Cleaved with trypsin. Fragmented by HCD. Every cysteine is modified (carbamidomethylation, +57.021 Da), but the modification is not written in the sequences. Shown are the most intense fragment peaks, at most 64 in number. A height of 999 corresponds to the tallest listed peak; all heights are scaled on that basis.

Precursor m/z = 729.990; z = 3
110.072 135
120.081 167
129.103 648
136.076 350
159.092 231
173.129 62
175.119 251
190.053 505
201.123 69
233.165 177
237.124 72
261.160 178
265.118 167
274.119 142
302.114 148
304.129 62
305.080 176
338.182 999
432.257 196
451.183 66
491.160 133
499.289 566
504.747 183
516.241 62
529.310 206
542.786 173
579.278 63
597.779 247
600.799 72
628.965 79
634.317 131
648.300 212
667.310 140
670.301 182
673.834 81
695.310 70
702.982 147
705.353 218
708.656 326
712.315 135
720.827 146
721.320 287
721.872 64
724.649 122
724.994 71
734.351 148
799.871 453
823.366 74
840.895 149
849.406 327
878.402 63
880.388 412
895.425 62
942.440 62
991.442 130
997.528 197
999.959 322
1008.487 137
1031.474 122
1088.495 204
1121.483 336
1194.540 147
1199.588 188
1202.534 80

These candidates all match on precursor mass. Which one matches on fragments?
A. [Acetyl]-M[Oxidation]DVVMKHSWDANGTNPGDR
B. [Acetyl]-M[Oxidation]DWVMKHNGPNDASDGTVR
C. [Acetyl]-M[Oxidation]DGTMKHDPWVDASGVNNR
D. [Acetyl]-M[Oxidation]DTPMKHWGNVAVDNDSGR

B fits best. In terms of matched b and y ions, the counts are 6 for A, 17 for B, 5 for C and 5 for D.

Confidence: secure, 99%
Ions assigned: Imm-H at 110.072, Imm-W at 159.092, y1 at 175.119, b1 at 190.053, b2 at 305.080, y4 at 432.257, b3 at 491.160, y10 2+ at 516.241, y6 at 634.317, y13 2+ at 670.301, y7 at 705.353, prec-CH4SO 3+ at 708.656, y14 2+ at 734.351, y15 2+ at 799.871, y16-NH3 2+ at 840.895, y16 2+ at 849.406, y17 2+ at 942.440, y18-NH3 2+ at 991.442, y18 2+ at 999.959, y10 at 1031.474, y11 at 1088.495, y12 at 1202.534